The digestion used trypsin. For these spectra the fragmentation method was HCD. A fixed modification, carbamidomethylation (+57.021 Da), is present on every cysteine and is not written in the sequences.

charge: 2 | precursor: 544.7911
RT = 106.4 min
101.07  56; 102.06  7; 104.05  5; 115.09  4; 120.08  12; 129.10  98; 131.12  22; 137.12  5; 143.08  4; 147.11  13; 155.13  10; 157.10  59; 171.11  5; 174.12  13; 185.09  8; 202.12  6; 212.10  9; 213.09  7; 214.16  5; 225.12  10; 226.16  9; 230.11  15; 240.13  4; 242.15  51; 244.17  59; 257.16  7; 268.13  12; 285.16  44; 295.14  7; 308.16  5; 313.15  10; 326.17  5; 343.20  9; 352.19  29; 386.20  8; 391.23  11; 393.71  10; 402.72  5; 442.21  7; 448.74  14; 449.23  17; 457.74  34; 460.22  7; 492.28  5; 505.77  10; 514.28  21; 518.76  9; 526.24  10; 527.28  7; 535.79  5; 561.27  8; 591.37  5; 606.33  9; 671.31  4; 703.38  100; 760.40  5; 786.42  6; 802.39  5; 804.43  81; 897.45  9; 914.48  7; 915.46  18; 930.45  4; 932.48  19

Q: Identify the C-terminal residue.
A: Residue: lysine (K).

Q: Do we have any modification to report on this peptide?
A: Yes, the peptide has carbamylation on the N-terminus.

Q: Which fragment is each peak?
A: 101.07: imm Q | 120.08: imm F | 129.10: a1 | 147.11: y1 | 157.10: b1 | 202.12: internal-QT-CO | 212.10: internal-PN | 226.16: y2-H2O | 230.11: internal-QT | 244.17: y2 | 257.16: a2 | 268.13: b2-NH3 | 285.16: b2 | 295.14: internal-TPN-H2O | 313.15: internal-TPN | 352.19: y6^2 | 386.20: b3 | 391.23: y3 | 393.71: y7-H2O^2 | 402.72: y7^2 | 457.74: y8-H2O^2 | 460.22: internal-PNTF | 492.28: y4 | 535.79: parent-H2O^2 | 606.33: y5 | 703.38: y6 | 786.42: y7-H2O | 804.43: y7 | 914.48: y8-H2O | 915.46: y8-NH3 | 932.48: y8

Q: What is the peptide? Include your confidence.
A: [+43.0058]-LQTPNTFPK
Probability: 0.99
Close rivals: none close

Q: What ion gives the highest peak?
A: Ion: y6. m/z: 703.38. Corresponds to the last 6 residues (PNTFPK), charge 1+.

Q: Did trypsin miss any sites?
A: None.

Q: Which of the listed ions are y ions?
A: y1, y2, y3, y4, y5, y6, y7 and y8.

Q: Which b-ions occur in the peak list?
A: b1, b2 and b3.